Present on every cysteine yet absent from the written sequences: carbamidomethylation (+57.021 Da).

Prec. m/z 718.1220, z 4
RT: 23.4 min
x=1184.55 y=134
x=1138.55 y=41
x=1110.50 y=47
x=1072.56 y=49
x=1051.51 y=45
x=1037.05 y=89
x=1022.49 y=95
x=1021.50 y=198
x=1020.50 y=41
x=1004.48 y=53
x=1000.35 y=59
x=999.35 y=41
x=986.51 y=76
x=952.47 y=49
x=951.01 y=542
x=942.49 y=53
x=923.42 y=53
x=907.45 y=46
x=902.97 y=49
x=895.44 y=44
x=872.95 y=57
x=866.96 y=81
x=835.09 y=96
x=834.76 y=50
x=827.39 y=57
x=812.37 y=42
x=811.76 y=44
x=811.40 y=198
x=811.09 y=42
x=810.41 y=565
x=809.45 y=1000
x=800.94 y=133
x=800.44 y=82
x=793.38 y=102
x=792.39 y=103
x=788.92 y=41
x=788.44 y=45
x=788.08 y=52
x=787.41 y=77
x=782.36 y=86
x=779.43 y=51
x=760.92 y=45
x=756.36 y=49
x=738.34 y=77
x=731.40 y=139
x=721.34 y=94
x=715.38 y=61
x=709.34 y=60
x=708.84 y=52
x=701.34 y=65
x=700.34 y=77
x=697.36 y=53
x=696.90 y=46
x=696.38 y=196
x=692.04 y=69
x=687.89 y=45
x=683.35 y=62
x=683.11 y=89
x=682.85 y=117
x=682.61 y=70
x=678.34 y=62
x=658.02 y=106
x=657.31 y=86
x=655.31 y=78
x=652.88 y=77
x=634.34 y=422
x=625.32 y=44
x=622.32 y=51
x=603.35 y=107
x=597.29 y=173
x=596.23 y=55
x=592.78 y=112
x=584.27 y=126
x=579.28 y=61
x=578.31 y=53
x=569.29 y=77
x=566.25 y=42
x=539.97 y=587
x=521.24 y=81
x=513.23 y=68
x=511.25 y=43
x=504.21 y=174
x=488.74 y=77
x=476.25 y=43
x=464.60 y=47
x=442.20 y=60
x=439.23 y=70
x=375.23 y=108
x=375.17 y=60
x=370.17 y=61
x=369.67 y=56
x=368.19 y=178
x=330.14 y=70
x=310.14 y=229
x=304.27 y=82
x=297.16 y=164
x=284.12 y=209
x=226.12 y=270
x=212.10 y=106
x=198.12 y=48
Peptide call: AAPQAASEATAPADPESPPTRPSQRPLR, high, 90%
Mods: none | Monoisotopic mass: 2868.4478 Da | Share of listed intensity explained: 44% | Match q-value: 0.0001 | Source protein: Uncharacterized protein (TGGT1_235140, S7UVE0) | Protein positions: 23-50 | Taxon: Toxoplasma gondii | Measured neutral mass: 2868.459 Da | Residues the ladder does not order: A1-Q4, P12-A13, P18-R28
Fragment ions: 284.12 int(PAD) | 297.16 int(APQ) | 368.19 b4 | 439.23 b5 | 464.60 y12^3+ | 539.97 y14^3+ | 578.31 y15^3+ | 579.28 b7-18 | 584.27 int(PQAASE) | 597.29 b7 | 634.34 y17^3+ | 652.88 y11^2+ | 658.02 y18^3+ | 687.89 y12-17^2+ | 715.38 y20^3+ | 760.92 y13^2+ | 787.41 y22^3+ | 800.44 y14-18^2+ | 800.94 y14-17^2+ | 809.45 y14^2+ | 811.09 y23^3+ | 834.76 y24^3+ | 835.09 y24^3+ 13C | 866.96 y15^2+ | 942.49 y17-17^2+ | 951.01 y17^2+ | 986.51 y18^2+ | 1037.05 y19^2+ | 1072.56 y20^2+

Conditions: Sample source (organism): Toxoplasma gondii GT1. Tachyzoite lysates immunoprecipitated with anti-HA (Protein A beads); inputs urea/trypsin digested, IPs digested with iST kit (Trypsin/LysC); nanoLC C18 90 min gradient on Q Exactive HF, DDA top20 HCD. Conditions of this sample: material: tachyzoites. Cleavage enzyme: trypsin.